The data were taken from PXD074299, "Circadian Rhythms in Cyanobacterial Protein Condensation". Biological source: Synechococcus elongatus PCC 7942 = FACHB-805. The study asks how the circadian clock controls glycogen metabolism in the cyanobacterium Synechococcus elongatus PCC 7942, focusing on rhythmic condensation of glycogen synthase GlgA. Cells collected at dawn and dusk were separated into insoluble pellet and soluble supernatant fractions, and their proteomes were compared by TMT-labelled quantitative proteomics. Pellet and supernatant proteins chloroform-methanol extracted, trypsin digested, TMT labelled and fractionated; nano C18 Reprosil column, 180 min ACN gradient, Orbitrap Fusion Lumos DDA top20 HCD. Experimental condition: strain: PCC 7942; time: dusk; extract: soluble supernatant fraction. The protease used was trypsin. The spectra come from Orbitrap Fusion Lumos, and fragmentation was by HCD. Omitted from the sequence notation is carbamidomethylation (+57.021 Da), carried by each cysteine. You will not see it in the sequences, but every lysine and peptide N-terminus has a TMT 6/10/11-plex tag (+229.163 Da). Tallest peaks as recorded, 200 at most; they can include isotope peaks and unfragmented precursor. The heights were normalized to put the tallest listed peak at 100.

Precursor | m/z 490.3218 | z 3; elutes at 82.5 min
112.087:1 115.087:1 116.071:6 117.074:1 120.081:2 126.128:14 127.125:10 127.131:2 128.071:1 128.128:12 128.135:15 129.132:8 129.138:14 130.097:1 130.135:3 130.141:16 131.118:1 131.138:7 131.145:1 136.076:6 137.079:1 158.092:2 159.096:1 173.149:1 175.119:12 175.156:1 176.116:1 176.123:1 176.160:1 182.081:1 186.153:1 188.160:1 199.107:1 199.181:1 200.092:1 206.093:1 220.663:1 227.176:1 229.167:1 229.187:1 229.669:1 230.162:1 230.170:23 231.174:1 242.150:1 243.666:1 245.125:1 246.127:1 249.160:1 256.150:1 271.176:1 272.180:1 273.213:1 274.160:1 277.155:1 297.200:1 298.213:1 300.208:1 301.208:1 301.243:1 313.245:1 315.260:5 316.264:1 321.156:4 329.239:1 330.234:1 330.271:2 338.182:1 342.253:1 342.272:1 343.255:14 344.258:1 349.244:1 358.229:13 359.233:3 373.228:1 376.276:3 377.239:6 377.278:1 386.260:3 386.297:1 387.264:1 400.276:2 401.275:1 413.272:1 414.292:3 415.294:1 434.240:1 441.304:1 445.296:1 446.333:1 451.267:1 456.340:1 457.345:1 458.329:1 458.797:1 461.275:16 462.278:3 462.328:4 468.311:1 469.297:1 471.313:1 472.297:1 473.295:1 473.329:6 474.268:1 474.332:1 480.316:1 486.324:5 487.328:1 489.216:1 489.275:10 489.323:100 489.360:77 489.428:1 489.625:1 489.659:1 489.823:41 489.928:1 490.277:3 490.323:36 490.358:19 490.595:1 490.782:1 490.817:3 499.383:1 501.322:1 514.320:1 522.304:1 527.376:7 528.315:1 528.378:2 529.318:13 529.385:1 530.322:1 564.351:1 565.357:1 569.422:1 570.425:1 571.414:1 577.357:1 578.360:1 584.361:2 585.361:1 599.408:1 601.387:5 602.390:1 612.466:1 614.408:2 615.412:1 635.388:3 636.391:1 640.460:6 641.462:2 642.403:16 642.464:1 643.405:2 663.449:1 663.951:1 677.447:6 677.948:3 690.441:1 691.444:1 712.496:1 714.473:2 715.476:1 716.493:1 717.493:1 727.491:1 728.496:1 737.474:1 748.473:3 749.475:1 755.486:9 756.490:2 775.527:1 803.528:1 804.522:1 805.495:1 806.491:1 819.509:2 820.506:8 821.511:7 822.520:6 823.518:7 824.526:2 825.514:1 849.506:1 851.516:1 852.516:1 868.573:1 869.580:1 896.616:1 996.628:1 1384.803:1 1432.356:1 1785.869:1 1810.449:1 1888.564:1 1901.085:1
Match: VAELLIQKP
P(correct): 0.99
Modified residues: only the fixed ones; Calculated mass: 1467.9430 Da; Precursor mass error: +0.4 ppm; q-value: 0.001
Interpreted peaks: 116.071 y1+ | 117.074 y1+ isotope | 126.128 reporter ion | 127.125 reporter ion | 127.131 reporter ion | 128.128 reporter ion | 128.135 reporter ion | 129.132 reporter ion | 129.138 reporter ion | 130.135 reporter ion | 130.141 reporter ion | 131.138 reporter ion | 131.145 reporter ion | 230.170 tag ion | 231.174 tag ion isotope | 301.243 a1+ | 329.239 b1+ | 400.276 b2+ | 401.275 b2+ isotope | 468.311 internal-LLIQ | 469.297 internal-ELLI | 473.329 y2+ | 474.332 y2+ isotope | 490.323 precursor+++ | 501.322 a3+ | 529.318 b3+ | 530.322 b3+ isotope | 584.361 y3-NH3+ | 585.361 y3-NH3+ isotope | 599.408 internal-IQK | 601.387 y3+ | 602.390 y3+ isotope | 614.408 a4+ | 615.412 a4+ isotope | 642.403 b4+ | 643.405 b4+ isotope | 677.447 b8++ | 677.948 b8++ isotope | 712.496 internal-LIQK | 714.473 y4+ | 715.476 y4+ isotope | 727.491 a5+ | 728.496 a5+ isotope | 737.474 b5-H2O+ | 755.486 b5+ | 756.490 b5+ isotope | 868.573 b6+ | 869.580 b6+ isotope | 996.628 b7+